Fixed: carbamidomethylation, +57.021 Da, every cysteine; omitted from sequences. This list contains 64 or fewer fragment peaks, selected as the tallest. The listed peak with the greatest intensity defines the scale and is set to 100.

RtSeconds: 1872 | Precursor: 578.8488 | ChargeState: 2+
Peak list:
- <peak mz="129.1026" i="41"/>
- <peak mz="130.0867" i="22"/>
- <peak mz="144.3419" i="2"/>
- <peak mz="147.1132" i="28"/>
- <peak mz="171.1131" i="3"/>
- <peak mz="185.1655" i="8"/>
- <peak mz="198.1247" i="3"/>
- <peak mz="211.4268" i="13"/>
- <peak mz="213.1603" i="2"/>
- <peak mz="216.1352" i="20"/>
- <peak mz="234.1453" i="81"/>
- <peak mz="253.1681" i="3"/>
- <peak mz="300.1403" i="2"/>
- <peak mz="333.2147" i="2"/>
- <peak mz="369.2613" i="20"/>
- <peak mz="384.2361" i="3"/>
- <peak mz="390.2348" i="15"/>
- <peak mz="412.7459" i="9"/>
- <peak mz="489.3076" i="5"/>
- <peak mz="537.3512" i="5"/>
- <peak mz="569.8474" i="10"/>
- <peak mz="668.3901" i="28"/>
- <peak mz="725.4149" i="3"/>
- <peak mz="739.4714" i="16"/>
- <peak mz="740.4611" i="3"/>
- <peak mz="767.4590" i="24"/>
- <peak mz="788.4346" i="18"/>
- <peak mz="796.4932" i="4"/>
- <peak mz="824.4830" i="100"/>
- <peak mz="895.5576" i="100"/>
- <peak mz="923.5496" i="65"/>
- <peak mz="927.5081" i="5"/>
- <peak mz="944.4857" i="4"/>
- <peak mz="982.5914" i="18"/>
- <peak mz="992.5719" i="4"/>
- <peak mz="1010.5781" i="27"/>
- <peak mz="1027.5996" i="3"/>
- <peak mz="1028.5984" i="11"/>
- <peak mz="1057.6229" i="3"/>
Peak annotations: 147.1132 -> y1 | 234.1453 -> y2 | 333.2147 -> y3 | 390.2348 -> y4 | 489.3076 -> y5 | 788.4346 -> y8 | 1057.6229 -> y10 | 213.1603 -> b2 | 369.2613 -> b3 | 537.3512 -> b5 | 668.3901 -> b6 | 767.4590 -> b7 | 384.2361 -> b7²⁺ | 824.4830 -> b8 | 412.7459 -> b8²⁺ | 923.5496 -> b9 | 1010.5781 -> b10 | 129.1026 -> y1-H2O | 130.0867 -> y1-NH3 | 216.1352 -> y2-H2O | 927.5081 -> y9-NH3 | 992.5719 -> b10-H2O | 185.1655 -> a2 | 739.4714 -> a7 | 796.4932 -> a8 | 895.5576 -> a9 | 982.5914 -> a10 | 569.8474 -> precursor-H2O²⁺ | 300.1403 -> internal PAM
Peptide: VLRPAMVGVSK
Reliability: 0.99
Runners-up: n/a
Mods: none; Calculated monoisotopic mass: 1155.6798 Da; Error: +2.8 ppm; Explained intensity: 93%; Bond coverage: 9 of 10; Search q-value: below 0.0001; Protein match: Protein GrpE (grpE, Q57FK5); Location: 198-208; Taxon: Brucella abortus; Precursor neutral mass: 1155.683 Da

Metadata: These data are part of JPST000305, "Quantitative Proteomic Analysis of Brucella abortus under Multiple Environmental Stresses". Species of origin: Brucella abortus. Sample conditions: strain: 104-M; material: cells. The enzyme used for digestion was trypsin. The instrument used was Q Exactive.